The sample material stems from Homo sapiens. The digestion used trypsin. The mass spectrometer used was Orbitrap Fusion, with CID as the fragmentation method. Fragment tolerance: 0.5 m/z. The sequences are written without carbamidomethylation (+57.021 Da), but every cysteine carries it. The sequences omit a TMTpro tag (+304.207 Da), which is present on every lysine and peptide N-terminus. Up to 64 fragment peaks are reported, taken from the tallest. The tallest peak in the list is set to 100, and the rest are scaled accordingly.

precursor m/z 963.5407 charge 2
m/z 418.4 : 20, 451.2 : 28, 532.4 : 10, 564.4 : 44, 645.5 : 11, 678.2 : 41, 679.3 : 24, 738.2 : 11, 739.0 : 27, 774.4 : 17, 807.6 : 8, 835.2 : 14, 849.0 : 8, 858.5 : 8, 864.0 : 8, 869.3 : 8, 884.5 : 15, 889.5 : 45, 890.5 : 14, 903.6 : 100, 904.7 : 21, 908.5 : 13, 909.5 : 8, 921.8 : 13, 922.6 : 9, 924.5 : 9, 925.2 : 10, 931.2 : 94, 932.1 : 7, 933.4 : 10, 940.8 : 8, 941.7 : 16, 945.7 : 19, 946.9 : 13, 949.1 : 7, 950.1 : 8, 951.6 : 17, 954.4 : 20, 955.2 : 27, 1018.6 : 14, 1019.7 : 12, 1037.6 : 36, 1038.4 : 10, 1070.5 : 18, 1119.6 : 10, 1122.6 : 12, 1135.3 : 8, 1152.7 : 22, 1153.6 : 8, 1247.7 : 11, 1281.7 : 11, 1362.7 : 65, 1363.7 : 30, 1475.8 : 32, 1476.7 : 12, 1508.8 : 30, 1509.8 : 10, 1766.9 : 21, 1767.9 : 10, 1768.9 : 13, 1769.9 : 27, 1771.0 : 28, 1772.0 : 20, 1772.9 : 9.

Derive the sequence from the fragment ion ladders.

The precursor m/z of 963.5407 at charge 2+ translates to a neutral mass of 1925.067 Da.

y series, read from the C-terminus, beginning at water plus a proton (19.018):
y1 451.2: +432.2 = K(+304.21)
y2 564.4: +113.2 = L/I
y4 807.6: +243.2 = possibly D + Q, or E + N, or G + W, or R + S (order not shown)
y5 908.5: +100.9 = T
y6 1037.6: +129.1 = E
y7 1152.7: +115.1 = D
y8 1281.7: +129.0 = E
y10 1508.8: +227.1 = possibly A + R, or L/I + N, or Q + V (order not shown)
Difference between MH+ and the last y ion: 417.3 = L/I with the terminal +304.21

Stepping through the b ions from the N-terminus, beginning from a proton (1.007):
b1 418.4: +417.4 = L/I with the terminal +304.21
b2 532.4: +114.0 = N
b3 645.5: +113.1 = L/I
b4 774.4: +128.9 = E
b5 889.5: +115.1 = D
b6 1018.6: +129.1 = E
b7 1119.6: +101.0 = T
b8 1247.7: +128.1 = Q
b9 1362.7: +115.0 = D
b10 1475.8: +113.1 = L/I
The whole peptide (MH+ - H2O) lies 432.3 above the last b ion, matching K(+304.21)

So the match is INLEDETQDLK, and its mass works out to 1925.060 Da. Note that the steps do not separate L from I.

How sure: 0.99
Labelled peaks: 418.4 is b1+; 451.2 is y1+; 532.4 is b2+; 564.4 is y2+; 645.5 is b3+; 774.4 is b4+; 807.6 is y4+; 889.5 is b5+; 908.5 is y5+; 909.5 is y5+ M+1; 954.4 is parent-H2O++; 1018.6 is b6+; 1037.6 is y6+; 1038.4 is y6+ M+1; 1119.6 is b7+; 1152.7 is y7+; 1153.6 is y7+ M+1; 1247.7 is b8+; 1281.7 is y8+; 1362.7 is b9+; 1363.7 is b9+ M+1; 1475.8 is b10+; 1476.7 is b10+ M+1; 1508.8 is y10+; 1509.8 is y10+ M+1